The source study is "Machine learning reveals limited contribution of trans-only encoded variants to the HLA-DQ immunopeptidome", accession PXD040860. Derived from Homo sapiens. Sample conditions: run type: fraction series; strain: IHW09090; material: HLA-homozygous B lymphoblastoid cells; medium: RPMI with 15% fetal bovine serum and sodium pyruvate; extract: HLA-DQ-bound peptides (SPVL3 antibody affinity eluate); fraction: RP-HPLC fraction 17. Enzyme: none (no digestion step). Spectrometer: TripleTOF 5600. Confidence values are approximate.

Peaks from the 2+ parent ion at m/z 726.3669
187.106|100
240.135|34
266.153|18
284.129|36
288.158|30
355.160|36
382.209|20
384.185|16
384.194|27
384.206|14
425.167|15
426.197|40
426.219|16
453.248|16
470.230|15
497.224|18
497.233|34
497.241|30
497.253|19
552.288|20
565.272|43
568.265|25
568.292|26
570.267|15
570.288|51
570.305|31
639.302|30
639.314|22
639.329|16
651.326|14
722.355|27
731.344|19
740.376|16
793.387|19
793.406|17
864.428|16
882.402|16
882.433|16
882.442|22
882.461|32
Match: DPAAAAAATAAPGQTPA
Certainty: probable, 90%
Precursor error: +9.7 ppm
Share of listed intensity explained: 54%
Source protein: Eukaryotic translation initiation factor 3 subunit F (EIF3F, O00303)
Position in protein: 48-64
Protein's organism: Homo sapiens
Matched peaks:
y2 187.106
y6 570.288
b5 426.197
b3 284.129
b4 355.160
internal PAA 240.135
b6 497.233
y3 288.158
b9-H2O 722.355
b7 568.265
b8 639.314
internal PAAAA 382.209
y6-H2O 552.288
b10-H2O 793.387
b11 882.433
b11-H2O 864.428
internal PGQT 384.185
internal PAAAAA 453.248